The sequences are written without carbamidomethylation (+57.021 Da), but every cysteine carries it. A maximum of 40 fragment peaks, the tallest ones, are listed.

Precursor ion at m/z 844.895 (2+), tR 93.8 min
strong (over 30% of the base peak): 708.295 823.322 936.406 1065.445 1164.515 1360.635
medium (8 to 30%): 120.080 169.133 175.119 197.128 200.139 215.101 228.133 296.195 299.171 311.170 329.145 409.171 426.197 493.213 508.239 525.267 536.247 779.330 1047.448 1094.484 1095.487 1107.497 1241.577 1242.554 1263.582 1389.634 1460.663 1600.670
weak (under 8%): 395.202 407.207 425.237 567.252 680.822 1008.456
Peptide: VDNPVVELDGDEMTR (0.99)
PTMs: none; Molecular formula: C69H113N19O28S; Theoretical neutral mass: 1687.7723 Da; Matched intensity: 72%; Bond coverage: 11 of 14; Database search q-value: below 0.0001; Species: Mytilus edulis; Precursor neutral mass: 1687.775 Da; Residues the ladder does not order: V1-D2, G10-D11, M13-T14
Explained peaks: y1 175.119, y3 407.207, y4 536.247, y6 708.295, y7 823.322, y8 936.406, y9 1065.445, y10 1164.515, y11 1263.582, y12 1360.635, y12^2 680.822, b2 215.101, b3 329.145, b4 426.197, b5 525.267, b4-17 409.171, b5-17 508.239, int PV-28 169.133, int PV 197.128, int PVV 296.195, int NPV 311.170, int PVVE 425.237

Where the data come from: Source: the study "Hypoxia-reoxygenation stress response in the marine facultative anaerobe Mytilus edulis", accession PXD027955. Species: Mytilus edulis. Conditions of this sample: material: digestive gland mitochondria; extract: phosphoprotein enrichment; treatment: hypoxia-reoxygenation (10 min anoxia, 15 min reoxygenation). Proteins were cut into peptides with trypsin. Instrument for these spectra: Q Exactive.